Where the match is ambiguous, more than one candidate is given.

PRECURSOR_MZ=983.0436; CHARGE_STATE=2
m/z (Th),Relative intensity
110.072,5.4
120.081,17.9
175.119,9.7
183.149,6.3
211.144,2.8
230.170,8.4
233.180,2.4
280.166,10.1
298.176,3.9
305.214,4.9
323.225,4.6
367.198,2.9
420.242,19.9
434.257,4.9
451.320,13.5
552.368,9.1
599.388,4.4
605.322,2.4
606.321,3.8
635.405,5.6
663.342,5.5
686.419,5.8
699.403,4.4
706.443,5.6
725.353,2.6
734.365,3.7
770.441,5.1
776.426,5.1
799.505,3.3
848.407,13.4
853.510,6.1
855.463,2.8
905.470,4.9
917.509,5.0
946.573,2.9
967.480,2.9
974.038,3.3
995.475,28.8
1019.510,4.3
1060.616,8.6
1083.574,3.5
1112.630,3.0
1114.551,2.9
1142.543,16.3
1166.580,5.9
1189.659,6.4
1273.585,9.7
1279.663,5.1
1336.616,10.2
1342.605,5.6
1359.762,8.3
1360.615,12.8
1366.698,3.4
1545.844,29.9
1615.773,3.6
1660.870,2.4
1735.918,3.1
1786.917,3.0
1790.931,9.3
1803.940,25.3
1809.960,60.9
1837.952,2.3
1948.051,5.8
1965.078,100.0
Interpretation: (+304.21)-DWGIENFISPTLLR - 0.99
Theoretical neutral mass: 1964.0692 Da
Share of listed intensity explained: 46%
Bond coverage: 10 of 13
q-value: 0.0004
Order taken from the database: P10-L13
Peaks accounted for:
* 120.081 = immonium F
* 175.119 = y1
* 280.166 = internal ISP-H2O
* 298.176 = internal ISP
* 305.214 = tag ion
* 420.242 = b1
* 599.388 = y5
* 606.321 = b2
* 663.342 = b3
* 686.419 = y6
* 776.426 = b4
* 799.505 = y7
* 905.470 = b5
* 946.573 = y8
* 974.038 = precursor-H2O++
* 1019.510 = b6
* 1060.616 = y9
* 1166.580 = b7
* 1189.659 = y10
* 1279.663 = b8
* 1359.762 = y12
* 1366.698 = b9
* 1545.844 = y13
* 1965.078 = precursor

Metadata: Sample: Python bivittatus. Sample details: material: heart ventricle tissue; mixed: pooled feeding timepoints (TMT multiplex). Enzymatic digestion was performed using trypsin. Mass spectrometer used: Q Exactive HF-X. Fragment peaks have been charge-reduced to 1+ wherever their charge could be determined.